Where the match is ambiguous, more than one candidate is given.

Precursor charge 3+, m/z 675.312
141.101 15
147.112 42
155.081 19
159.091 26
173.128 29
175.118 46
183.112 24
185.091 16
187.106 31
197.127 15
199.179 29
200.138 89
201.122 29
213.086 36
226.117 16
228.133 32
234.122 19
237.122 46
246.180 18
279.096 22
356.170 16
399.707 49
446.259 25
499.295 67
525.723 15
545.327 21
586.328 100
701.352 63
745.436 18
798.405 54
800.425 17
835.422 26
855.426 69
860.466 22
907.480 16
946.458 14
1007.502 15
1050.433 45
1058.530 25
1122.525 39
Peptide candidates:
  QEFTAFLHPEDHEHMR (60%)
Observed mass: 2022.914 Da
Marked peaks:
m/z 175.118: y1
m/z 1050.433: y8
m/z 525.723: y8++

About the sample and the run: Derived from Sparus aurata. Experimental condition: material: skin mucus; treatment: repeated net-handling. Proteins were subjected to digestion with trypsin. The instrument in this experiment was Q Exactive.